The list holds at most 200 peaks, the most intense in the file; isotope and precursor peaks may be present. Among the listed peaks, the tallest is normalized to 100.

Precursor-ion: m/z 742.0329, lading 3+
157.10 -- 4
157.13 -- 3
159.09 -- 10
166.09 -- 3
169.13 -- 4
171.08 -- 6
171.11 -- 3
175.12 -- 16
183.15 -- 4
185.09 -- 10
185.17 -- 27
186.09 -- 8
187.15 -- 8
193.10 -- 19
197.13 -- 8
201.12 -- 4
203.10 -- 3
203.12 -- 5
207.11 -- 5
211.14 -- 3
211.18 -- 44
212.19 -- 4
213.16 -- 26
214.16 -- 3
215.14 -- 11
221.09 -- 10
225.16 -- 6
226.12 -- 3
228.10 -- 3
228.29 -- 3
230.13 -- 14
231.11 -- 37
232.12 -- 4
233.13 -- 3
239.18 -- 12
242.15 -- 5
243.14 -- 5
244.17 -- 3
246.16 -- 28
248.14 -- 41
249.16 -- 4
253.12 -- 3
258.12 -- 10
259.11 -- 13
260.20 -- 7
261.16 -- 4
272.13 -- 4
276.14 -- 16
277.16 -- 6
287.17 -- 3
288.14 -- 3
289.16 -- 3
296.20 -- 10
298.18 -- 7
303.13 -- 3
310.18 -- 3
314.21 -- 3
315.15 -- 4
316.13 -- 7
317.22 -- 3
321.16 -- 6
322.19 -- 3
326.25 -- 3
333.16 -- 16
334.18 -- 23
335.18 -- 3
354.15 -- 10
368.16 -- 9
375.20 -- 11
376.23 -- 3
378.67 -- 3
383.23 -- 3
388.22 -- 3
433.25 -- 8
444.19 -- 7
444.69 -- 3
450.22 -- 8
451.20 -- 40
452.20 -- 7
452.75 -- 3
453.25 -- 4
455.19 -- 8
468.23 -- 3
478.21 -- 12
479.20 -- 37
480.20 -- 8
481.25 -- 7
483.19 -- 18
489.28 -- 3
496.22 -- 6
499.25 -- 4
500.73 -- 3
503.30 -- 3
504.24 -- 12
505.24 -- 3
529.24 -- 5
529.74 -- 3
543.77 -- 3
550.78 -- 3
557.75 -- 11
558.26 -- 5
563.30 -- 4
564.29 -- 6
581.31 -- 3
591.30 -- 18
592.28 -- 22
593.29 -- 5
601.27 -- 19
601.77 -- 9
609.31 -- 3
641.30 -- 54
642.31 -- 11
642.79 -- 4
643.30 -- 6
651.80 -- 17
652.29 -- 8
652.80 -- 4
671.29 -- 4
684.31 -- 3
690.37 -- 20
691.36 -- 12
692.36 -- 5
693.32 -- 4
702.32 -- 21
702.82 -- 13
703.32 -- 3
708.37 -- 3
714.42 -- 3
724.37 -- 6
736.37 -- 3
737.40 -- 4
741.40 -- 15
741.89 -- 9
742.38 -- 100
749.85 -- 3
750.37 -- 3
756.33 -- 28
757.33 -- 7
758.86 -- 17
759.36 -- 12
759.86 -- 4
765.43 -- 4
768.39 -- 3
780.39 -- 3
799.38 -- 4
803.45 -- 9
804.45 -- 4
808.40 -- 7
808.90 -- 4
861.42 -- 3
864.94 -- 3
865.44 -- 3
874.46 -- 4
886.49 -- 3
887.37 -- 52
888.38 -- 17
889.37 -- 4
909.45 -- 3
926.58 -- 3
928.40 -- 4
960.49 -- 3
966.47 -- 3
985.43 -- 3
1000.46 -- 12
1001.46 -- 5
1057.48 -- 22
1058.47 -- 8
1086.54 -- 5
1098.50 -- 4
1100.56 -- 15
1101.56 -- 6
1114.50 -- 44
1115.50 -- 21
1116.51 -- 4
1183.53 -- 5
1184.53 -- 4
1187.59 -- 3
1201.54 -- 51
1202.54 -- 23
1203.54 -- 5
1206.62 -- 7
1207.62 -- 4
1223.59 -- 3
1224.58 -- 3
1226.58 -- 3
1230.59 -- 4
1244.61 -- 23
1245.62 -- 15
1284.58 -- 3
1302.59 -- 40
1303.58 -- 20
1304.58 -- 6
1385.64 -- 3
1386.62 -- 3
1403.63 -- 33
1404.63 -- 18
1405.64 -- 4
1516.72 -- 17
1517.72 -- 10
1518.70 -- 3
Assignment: QFGYLVLTTSGGIMDHEEAR
Assignment confidence: 99%
Mods: none; Formula: C97H150N26O32S; Precursor error: +6.2 ppm; Bonds covered: 18 of 19; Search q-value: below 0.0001; Protein match: Ribosomal protein S15A (RpS15A, Q5UAM7); Protein's organism: Bombyx mori; Precursor neutral mass: 2223.077 Da; Stretches of unproven order: Q1-F2
Fragment annotation:
ion	m/z
y5	641.30
y7	887.37
y11	1201.54
y10	1114.50
a2	248.14
y12	1302.59
b4-NH3	479.20
y13	1403.63
y6	756.33
y2	246.16
internal LV-CO	185.17
internal LV	213.16
internal GYL	334.18
y11 isotope	1202.54
b5-NH3	592.28
y9	1057.48
y10 isotope	1115.50
y13²⁺	702.32
b6-H2O	690.37
y12 isotope	1303.58
internal GY-CO	193.10
y11²⁺	601.27
b5-H2O	591.30
y13 isotope	1404.63
y14²⁺	758.86
y7 isotope	888.38
y12²⁺	651.80
y14	1516.72
y1	175.12
b2	276.14
b3	333.16
b2-NH3	259.11
y13²⁺ isotope	702.82
y14²⁺ isotope	759.36
y4	504.24
y8	1000.46
b4-H2O	478.21
y5 isotope	642.31
internal LT	215.14
y3	375.20
y10²⁺	557.75
internal GY	221.09
internal VLT-H2O	296.20
y14 isotope	1517.72
b2-H2O	258.12
b7-H2O	803.45
internal FGY	368.16
y11²⁺ isotope	601.77
internal GYLV	433.25
internal LT-H2O	197.13
y9 isotope	1058.47
b4-NH3 isotope	480.20
y12²⁺ isotope	652.29
internal LT-CO	187.15
y7²⁺	444.19
b3-NH3	316.13
y15²⁺	808.40
y6 isotope	757.33
internal FGYL	481.25
b12-H2O	1206.62
internal YL	277.16
y5²⁺	321.16
b4	496.22
y12 2nd isotope	1304.58
y12-H2O²⁺ isotope	643.30
y9²⁺	529.24
b5-NH3 isotope	593.29
y8 isotope	1001.46
y11-H2O	1183.53
y11 2nd isotope	1203.54
y12-H2O²⁺	642.79
y13 2nd isotope	1405.64
y7 2nd isotope	889.37
y15-H2O²⁺	799.38
y15²⁺ isotope	808.90
y12²⁺ 2nd isotope	652.80
b3-H2O	315.15
y11-H2O isotope	1184.53
y14²⁺ 2nd isotope	759.86
y10 2nd isotope	1116.51
internal YL-CO	249.16
b12-H2O isotope	1207.62
b6	708.37
a4	468.23
internal VLT	314.21
y6²⁺	378.67
precursor-NH3³⁺	736.37
y13²⁺ 2nd isotope	703.32
y16²⁺	864.94
internal LV isotope	214.16
internal LVL	326.25
a5	581.31
y7²⁺ isotope	444.69
internal YLV	376.23
y9²⁺ isotope	529.74
y12-H2O	1284.58
internal TSGG	303.13
y14-H2O²⁺	749.85
y8²⁺	500.73
y4 isotope	505.24
internal GI	171.11
b5	609.31
y18-NH3²⁺	966.47
y16²⁺ isotope	865.44

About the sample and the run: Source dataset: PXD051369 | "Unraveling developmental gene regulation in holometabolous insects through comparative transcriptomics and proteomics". The sample material stems from Bombyx mori. Peptides were produced with trypsin as the protease. The peptide ions were fragmented by HCD; the mass spectrometer was Orbitrap Exploris 480.